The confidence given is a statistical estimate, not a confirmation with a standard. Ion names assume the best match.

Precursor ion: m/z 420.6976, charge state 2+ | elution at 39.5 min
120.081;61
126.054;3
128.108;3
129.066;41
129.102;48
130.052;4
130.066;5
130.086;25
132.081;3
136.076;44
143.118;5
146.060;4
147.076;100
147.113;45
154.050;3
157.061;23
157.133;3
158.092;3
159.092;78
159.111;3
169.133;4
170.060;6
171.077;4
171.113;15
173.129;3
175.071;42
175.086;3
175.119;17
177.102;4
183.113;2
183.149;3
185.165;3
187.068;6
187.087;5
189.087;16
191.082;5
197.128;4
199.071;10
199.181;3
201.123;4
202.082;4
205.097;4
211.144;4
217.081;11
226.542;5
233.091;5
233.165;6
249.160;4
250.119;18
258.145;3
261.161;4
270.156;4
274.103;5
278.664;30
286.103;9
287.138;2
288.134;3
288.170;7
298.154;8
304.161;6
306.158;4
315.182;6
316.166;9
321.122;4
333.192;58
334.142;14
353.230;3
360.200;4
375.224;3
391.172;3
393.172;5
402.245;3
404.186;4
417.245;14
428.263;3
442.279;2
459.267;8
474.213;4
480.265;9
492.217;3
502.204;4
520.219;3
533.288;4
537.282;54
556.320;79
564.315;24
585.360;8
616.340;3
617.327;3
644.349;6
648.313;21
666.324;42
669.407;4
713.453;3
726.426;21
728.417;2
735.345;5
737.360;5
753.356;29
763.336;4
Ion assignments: 147.113 = y1, 333.192 = y2, 480.265 = y3, 537.282 = y4, 666.324 = y5, 753.356 = y6, 175.071 = b2, 129.102 = y1-H2O, 130.086 = y1-NH3, 315.182 = y2-H2O, 316.166 = y2-NH3, 648.313 = y5-H2O, 735.345 = y6-H2O, 157.061 = b2-H2O, 286.103 = b3-H2O, 147.076 = a2, 177.102 = int(GF-CO), 189.087 = int(SE-CO), 199.071 = int(SE-H2O), 205.097 = int(GF), 217.081 = int(SE), 274.103 = int(SEG), 334.142 = int(EGF), 520.219 = int(EGFW), 120.081 = immonium F, 159.092 = immonium W
Ranked matches: {"SSEGFWK": 0.99}
Formula: C39H53N9O12
Theoretical neutral mass: 839.3814 Da
Precursor error: -0.9 ppm
Protein match: Glutamine synthetase, type I (Ferpe_1870, H9UEH6)
Position in protein: 151-157
Measured neutral mass: 839.381 Da
Order not shown by the fragments: none

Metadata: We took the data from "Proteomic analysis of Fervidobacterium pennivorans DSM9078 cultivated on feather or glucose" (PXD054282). The origin of the sample is Fervidobacterium pennivorans DSM 9078. Sample conditions: strain: DSM 9078; genome: CP003260. Enzyme: trypsin. These spectra were measured on Orbitrap Exploris 480.